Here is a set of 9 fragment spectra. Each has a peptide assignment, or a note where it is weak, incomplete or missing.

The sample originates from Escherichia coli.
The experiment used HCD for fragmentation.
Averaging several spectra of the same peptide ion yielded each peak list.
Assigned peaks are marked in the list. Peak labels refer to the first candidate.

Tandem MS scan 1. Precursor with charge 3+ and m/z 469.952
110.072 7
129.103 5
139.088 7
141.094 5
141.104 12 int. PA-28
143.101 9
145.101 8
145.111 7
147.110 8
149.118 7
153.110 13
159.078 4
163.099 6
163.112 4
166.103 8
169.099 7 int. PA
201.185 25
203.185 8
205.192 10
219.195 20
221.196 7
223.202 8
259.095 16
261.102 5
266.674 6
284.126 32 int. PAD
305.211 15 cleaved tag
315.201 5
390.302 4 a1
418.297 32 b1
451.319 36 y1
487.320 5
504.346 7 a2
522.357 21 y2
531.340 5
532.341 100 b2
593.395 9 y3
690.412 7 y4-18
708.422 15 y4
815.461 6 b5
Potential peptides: {"[iTRAQ8plex]-LNPADAAK[iTRAQ8plex]": 0.99}
Matched intensity: 58%

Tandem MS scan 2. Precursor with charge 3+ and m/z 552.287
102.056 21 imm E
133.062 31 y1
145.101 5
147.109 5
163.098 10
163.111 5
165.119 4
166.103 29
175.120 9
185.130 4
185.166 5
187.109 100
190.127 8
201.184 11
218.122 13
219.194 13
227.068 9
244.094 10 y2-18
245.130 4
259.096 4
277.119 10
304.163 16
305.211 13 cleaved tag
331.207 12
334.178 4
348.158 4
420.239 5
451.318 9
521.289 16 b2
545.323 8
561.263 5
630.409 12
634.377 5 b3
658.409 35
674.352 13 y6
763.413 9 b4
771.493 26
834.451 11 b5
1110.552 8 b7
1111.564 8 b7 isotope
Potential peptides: {"[iTRAQ8plex]-SELEAFEVALEN": 0.99}
Matched intensity: 27%

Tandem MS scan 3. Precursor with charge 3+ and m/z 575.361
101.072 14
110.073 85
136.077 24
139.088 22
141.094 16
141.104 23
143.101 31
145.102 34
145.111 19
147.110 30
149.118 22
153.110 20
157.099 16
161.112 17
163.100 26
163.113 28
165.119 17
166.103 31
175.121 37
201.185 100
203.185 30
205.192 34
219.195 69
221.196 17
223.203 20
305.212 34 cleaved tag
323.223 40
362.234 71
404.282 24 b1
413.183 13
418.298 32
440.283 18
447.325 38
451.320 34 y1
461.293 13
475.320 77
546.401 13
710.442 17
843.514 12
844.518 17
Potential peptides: {"[iTRAQ8plex]-VIARPFIGDK[iTRAQ8plex]": 0.60}

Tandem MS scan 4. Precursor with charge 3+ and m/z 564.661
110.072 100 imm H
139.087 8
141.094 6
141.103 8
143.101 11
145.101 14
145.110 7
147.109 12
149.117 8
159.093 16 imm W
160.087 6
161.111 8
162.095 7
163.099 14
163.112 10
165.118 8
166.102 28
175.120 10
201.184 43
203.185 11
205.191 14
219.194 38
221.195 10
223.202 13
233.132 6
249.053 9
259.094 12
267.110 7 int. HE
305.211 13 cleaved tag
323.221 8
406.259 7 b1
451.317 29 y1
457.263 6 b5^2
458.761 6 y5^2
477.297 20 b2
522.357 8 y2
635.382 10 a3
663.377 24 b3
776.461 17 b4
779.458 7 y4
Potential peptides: {"[iTRAQ8plex]-TAWIHEQAK[iTRAQ8plex]": 0.99}
Matched intensity: 45%

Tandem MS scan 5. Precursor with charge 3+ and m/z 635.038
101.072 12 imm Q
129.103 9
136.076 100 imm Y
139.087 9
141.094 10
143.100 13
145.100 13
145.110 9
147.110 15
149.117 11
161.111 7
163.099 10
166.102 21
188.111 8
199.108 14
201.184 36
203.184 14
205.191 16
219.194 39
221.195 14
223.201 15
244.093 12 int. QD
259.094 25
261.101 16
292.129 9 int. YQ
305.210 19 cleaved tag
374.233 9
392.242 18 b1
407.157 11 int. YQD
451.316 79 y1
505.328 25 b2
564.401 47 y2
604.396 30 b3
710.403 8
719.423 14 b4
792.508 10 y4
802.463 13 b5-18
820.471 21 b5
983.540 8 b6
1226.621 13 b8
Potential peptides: {"[iTRAQ8plex]-SLVN[Deamidated]TYQDILK[iTRAQ8plex]": 0.99}
Matched intensity: 57%

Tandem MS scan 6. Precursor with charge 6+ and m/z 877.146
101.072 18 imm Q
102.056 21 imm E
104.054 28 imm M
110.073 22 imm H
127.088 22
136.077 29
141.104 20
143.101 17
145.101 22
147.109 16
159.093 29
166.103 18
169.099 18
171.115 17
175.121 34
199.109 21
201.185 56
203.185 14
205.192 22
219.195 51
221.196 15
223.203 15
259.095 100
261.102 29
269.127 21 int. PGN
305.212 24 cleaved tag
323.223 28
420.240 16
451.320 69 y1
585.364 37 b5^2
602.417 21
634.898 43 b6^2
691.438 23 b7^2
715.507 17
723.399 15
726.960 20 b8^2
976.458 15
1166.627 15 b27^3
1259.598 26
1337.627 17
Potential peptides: {"[iTRAQ8plex]-K[iTRAQ8plex]FGVEVIAETNVPLDPNVHQAIAMVESDDVAPGNVLGIMQK[iTRAQ8plex]": 0.60}

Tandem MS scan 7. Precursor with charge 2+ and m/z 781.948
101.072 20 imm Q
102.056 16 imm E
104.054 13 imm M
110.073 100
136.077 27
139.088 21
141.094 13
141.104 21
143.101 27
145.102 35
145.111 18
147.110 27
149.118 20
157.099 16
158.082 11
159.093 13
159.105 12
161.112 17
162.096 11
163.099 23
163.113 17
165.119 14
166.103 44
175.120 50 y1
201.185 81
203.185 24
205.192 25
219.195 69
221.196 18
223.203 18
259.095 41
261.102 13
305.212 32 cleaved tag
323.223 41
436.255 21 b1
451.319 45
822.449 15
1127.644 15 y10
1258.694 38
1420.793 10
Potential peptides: {"[iTRAQ8plex]-MESLTLQPIAR": 0.60}

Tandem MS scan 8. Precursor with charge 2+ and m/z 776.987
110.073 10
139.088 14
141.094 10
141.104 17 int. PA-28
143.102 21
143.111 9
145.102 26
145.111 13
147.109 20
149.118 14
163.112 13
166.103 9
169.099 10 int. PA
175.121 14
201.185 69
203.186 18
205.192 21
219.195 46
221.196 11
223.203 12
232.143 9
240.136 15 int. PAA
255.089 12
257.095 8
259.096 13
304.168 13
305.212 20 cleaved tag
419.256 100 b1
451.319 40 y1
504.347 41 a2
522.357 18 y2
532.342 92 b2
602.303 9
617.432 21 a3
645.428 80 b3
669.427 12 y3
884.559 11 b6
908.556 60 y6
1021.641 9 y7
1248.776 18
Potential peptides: {"[iTRAQ8plex]-NLLPAAFAK[iTRAQ8plex]": 0.99}
Matched intensity: 56%

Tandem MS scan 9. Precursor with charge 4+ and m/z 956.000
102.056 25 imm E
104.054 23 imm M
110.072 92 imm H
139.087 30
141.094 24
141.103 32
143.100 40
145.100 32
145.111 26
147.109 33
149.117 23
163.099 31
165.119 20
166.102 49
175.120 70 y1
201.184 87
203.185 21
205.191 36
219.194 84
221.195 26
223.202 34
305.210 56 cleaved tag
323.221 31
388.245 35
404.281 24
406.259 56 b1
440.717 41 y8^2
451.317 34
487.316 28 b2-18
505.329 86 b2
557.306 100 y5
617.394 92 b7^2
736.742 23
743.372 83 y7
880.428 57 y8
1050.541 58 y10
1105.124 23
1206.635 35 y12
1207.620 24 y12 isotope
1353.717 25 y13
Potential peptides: {"[iTRAQ8plex]-TVPAAGK[iTRAQ8plex]PSFTLADNEMEFGVGIHGEPGIDR": 0.90}
Matched intensity: 54%